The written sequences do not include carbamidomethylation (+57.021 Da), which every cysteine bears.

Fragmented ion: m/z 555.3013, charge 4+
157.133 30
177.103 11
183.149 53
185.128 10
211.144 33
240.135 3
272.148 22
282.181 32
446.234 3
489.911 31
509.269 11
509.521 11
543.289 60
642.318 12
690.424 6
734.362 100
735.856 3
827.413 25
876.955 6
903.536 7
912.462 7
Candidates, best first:
1. ALPLAVSVPSHCALMKPAAER, 90%
PTMs: only the fixed ones
Calculated monoisotopic mass: 2217.1762 Da
Precursor mass error: -0.1 ppm
Protein: Malonyl CoA-acyl carrier protein transacylase (fabD, Q88LL7)
Position in protein: 192-212
Taxon: Pseudomonas putida
Order taken from the database: A1-L2, S7-V8, P9-S10, H11-K16, A18-R21
Identified fragments:
157.133 30 a2
177.103 11 n/a
183.149 53 int(LP-CO)
185.128 10 b2
211.144 33 int(LP)
240.135 3 int(PAA)
272.148 22 y5 2+
282.181 32 b3
446.234 3 y4
489.911 31 y13 3+
509.269 11 y19 4+
509.521 11 y19 4+ isotope
543.289 60 y5
642.318 12 y11 2+
690.424 6 n/a
734.362 100 y13 2+
735.856 3 n/a
827.413 25 y15 2+
876.955 6 y16 2+
903.536 7 n/a
912.462 7 y17 2+

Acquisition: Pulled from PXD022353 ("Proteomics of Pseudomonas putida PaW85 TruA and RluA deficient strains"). The sample material stems from Pseudomonas putida KT2440. Sample conditions: strain: PaW85 (KT2440 isogenic); material: whole cells; genotype: truA deletion; medium: M9 glucose + casamino acids; time: mid-log phase. The proteins underwent trypsin digestion. The data come from LTQ Orbitrap XL.